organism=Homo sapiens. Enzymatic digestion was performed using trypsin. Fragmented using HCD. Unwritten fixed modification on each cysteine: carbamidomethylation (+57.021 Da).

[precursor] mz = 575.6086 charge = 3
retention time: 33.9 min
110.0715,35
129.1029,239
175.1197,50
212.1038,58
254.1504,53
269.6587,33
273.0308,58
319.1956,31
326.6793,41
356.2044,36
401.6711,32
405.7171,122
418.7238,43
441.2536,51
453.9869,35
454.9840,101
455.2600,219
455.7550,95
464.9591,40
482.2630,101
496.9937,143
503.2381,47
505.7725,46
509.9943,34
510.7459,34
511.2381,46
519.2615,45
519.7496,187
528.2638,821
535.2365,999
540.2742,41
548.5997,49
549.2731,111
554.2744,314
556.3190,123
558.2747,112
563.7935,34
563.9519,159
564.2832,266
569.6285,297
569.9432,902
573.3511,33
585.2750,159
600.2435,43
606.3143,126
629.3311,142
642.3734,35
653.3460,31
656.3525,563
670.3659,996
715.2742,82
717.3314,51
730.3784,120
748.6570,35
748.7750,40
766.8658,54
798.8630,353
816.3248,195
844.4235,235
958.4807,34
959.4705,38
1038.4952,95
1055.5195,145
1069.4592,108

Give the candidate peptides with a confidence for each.
KYNLHPGVTDYM[+15.9949]DR, firm

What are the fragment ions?
imm H = 110.07; y1 = 175.12; int. PGV = 254.15; b7^2 = 405.72; y9-CH4SO^2 = 503.24; b9^2 = 505.77; y9^2 = 535.24; precursor-CH4SO^3 = 554.27; y4 = 600.24; b5 = 656.35; y5 = 715.27; y12^2 = 717.33; y13-CH4SO^2 = 766.87; y13^2 = 798.86; y6 = 816.32; y9 = 1069.46

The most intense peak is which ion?
The ion at m/z 535.2365 is y9^2, corresponding to the last 9 residues (PGVTDYMDR), charge 2+.

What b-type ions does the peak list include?
b5, b7 and b9.

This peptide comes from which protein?
Mesoderm induction early response protein 1 (MIER1, Q8N108), residues 349 to 362.